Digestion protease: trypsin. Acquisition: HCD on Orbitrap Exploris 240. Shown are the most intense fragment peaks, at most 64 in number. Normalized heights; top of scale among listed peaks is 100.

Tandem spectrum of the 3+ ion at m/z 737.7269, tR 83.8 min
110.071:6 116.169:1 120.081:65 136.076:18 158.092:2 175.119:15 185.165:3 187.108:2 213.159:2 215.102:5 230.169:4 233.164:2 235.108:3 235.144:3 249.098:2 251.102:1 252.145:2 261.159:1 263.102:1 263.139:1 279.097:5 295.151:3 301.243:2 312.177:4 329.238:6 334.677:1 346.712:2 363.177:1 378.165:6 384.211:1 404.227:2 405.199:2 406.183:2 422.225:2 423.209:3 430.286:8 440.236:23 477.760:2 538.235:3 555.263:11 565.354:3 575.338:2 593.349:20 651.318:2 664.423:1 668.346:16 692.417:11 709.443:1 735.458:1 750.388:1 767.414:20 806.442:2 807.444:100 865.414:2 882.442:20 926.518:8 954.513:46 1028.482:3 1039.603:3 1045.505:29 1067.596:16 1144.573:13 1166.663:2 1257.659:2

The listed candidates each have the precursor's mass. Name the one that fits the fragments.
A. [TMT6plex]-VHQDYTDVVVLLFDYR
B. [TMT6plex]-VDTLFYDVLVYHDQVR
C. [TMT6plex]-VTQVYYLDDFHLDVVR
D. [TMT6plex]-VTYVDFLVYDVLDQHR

D, i.e. [TMT6plex]-VTYVDFLVYDVLDQHR. Ion types: b and y; matched: 3 for A, 2 for B, 3 for C and 20 for D.

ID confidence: 99%
Peak labels: 807.444: b5, 120.081: imm F, 954.513: b6, 1045.505: y8, 440.236: y3, 593.349: b3, 882.442: y7, 767.414: y6, 136.076: imm Y, 668.346: y5, 1067.596: b7, 175.119: y1, 1144.573: y9, 555.263: y4, 692.417: b4, 926.518: a6, 430.286: b2, 329.238: b1, 378.165: YVD internal, 110.071: imm H, 215.102: VD internal, 279.097: YD internal, 312.177: y2, 230.169: intact tag, 185.165: LV-CO internal, 235.144: YV-CO internal, 423.209: y3-NH3, 295.151: y2-NH3, 1039.603: a7, 1028.482: y8-NH3, 565.354: a3, 538.235: y4-NH3, 235.108: DF-CO internal, 1166.663: b8, 865.414: y7-NH3, 575.338: b3-H2O, 158.092: y1-NH3, 301.243: a1, 1257.659: y10, 187.108: VD-CO internal, 213.159: LV internal, 651.318: y5-NH3, 233.164: FL-CO internal, 422.225: y3-H2O, 251.102: YD-CO internal, 664.423: a4, 750.388: y6-NH3, 263.102: DF internal, 261.159: FL internal, 334.677: y5++, 263.139: YV internal, 384.211: y6++